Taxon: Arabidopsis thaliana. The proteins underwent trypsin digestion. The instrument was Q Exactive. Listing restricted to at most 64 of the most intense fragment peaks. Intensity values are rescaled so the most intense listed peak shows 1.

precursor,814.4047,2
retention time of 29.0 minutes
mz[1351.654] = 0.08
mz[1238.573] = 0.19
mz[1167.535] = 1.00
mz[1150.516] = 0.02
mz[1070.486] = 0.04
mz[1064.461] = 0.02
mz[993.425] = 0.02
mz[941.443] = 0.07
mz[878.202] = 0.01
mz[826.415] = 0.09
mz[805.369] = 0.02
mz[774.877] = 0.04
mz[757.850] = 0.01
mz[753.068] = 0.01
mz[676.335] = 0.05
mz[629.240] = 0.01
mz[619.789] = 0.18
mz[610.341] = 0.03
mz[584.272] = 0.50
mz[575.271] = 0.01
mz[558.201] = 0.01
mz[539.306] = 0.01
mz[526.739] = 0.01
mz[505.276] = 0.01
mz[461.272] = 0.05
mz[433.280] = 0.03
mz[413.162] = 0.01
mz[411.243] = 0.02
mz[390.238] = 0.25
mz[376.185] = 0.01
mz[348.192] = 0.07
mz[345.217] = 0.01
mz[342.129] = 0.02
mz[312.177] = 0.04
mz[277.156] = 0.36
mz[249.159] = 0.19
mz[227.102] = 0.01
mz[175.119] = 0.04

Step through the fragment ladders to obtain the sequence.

The 2+ precursor at m/z 814.4047 corresponds to a neutral mass of 1626.795 Da.

y series, reading in from the C-terminus, initial value water plus a proton (19.018):
y1 175.119: +156.101 = R
y2 312.177: +137.058 = H
y3 411.243: +99.066 = V
y4 539.306: +128.063 = Q
y5 610.341: +71.035 = A
y7 826.415: +216.074 = a mass that would fit C + L/I, or D + T, or E + S
y8 941.443: +115.028 = D
y9 1070.486: +129.043 = E
y10 1167.535: +97.049 = P
y11 1238.573: +71.038 = A
y12 1351.654: +113.081 = L/I
From: last y ion; to: whole peptide (MH+); difference: 276.15 = a mass that would fit L/I + Y

Reading from the N-terminal end, the b series starts at a proton (1.007):
b2 277.156: +276.149 = a mass that would fit L/I + Y
b3 390.238: +113.082 = L/I
b4 461.272: +71.034 = A

Sequence with mass gaps: {276.149}LAPED{216.074}AQVHR. Any L could be I.

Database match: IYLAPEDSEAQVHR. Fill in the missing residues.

IY accounts for the 276.149 gap (calc. 276.147).
SE accounts for the 216.074 gap (calc. 216.075).
The whole peptide comes to 1626.800 Da, against 1626.795 measured.

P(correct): 99%
Annotation: 175.119 (y1) | 227.102 (internal PE) | 249.159 (a2) | 277.156 (b2) | 312.177 (y2) | 342.129 (internal PED) | 348.192 (internal YLA) | 390.238 (b3) | 411.243 (y3) | 433.280 (a4) | 461.272 (b4) | 526.739 (y9-H2O++) | 539.306 (y4) | 558.201 (internal PEDSE) | 575.271 (y10-H2O++) | 584.272 (y10++) | 610.341 (y5) | 619.789 (y11++) | 629.240 (internal PEDSEA) | 676.335 (y12++) | 826.415 (y7) | 941.443 (y8) | 1070.486 (y9) | 1150.516 (y10-NH3) | 1167.535 (y10) | 1238.573 (y11) | 1351.654 (y12)